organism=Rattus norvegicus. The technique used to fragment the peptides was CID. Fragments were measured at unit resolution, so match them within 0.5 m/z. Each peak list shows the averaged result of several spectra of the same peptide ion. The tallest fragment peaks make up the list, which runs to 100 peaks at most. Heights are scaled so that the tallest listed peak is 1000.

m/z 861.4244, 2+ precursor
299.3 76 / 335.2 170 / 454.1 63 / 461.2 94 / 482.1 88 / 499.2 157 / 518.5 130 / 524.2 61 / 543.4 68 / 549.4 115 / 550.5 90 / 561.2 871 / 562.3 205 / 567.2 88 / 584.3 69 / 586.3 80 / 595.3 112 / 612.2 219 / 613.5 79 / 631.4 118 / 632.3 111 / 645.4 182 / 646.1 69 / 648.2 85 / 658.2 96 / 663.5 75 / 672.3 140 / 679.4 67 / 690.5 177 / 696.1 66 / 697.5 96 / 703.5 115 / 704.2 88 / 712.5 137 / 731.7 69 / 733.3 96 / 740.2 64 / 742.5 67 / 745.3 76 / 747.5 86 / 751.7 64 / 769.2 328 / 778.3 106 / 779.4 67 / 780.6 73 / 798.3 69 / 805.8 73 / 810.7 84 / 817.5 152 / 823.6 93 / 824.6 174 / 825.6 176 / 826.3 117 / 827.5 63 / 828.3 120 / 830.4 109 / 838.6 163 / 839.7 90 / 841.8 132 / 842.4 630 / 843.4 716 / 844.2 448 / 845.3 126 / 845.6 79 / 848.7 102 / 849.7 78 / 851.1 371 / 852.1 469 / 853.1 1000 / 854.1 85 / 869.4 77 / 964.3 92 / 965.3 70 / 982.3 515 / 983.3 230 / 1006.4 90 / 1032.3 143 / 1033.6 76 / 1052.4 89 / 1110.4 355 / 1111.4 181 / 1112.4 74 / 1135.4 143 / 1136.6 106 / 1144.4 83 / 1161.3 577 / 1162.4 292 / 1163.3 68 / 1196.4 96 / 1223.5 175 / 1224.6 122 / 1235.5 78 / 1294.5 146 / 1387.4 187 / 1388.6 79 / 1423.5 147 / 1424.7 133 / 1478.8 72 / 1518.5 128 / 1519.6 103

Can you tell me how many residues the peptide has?
15 residues long.

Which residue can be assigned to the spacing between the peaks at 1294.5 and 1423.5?
Subtraction gives 129.0, which matches the residue mass of glutamate (E) (129.0).

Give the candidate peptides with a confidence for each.
- NAIEALKEYEPEMGK (near certain, 99%)

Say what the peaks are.
335.2: y3
561.2: y5
982.3: y8
1110.4: y9
1223.5: y10
1294.5: y11
1423.5: y12
769.2: y13 2+
299.3: b3
499.2: b5
612.2: b6
740.2: b7
869.4: b8
1032.3: b9
1161.3: b10
1387.4: b12
1518.5: b13
964.3: y8-H2O
482.1: b5-NH3
595.3: b6-NH3
1144.4: b10-NH3
584.3: a6
852.1: p-H2O 2+
562.3: y5 iso1
983.3: y8 iso1
1111.4: y9 iso1
1162.4: b10 iso1
1224.6: y10 iso1
1388.6: b12 iso1
1424.7: y12 iso1
1519.6: b13 iso1